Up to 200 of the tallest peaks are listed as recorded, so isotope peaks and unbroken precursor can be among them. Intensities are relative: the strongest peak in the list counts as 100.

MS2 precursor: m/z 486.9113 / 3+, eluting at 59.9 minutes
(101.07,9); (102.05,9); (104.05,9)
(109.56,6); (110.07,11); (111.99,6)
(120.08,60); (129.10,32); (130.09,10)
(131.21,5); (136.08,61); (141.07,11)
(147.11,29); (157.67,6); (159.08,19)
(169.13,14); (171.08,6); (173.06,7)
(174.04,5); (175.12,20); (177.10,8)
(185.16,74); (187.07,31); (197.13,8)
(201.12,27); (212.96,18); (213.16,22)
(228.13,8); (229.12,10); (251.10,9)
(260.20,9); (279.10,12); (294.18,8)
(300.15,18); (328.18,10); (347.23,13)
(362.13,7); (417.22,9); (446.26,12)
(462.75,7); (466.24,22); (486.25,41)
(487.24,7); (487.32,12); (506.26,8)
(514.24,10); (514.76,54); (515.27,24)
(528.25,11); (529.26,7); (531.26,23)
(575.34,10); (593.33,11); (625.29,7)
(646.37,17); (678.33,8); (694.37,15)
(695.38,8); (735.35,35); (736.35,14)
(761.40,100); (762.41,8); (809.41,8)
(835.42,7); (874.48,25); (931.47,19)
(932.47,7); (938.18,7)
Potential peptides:
1) GEIMPPVGFNQNR [high]
Mods: none; Molecular formula: C63H99N19O19S; Precursor error: +2.4 ppm; Explained intensity: 36%; Bond coverage: 9 of 12; Species: Bos taurus; Order not shown by the fragments: G1-E2, P6-V7, Q11-N12
Assignments: y(1) = 175.12, y(3) = 417.22, y(4) = 531.26, y(5) = 678.33, y(6) = 735.35, y(8) = 931.47, y(8)^2 = 466.24, y(9)^2 = 514.76, b(2) = 187.07, b(3) = 300.15, b(5) = 528.25, y(4)-NH3 = 514.24, y(9)-NH3^2 = 506.26, a(2) = 159.08, int PPV = 294.18, imm Q = 101.07, imm E = 102.05, imm M = 104.05, imm F = 120.08, y(9)^2+i = 515.27, y(6)+i = 736.35, y(8)+i = 932.47
Likely also present: VLDALDSIK/2 at m/z 487.28, with y(1) = 147.11, b(2) = 213.16, y(2) = 260.20, y(3) = 347.23, y(5) = 575.34, y(7) = 761.40, y(8) = 874.48

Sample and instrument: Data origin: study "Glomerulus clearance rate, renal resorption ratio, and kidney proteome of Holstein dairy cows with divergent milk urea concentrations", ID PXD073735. The origin of the sample is Bos taurus. Sample conditions: strain: German Holstein; material: kidney cortex and medulla; medium: total mixed ration, 15% crude protein. Enzyme: trypsin. Tandem mass spectra were obtained on Q Exactive HF.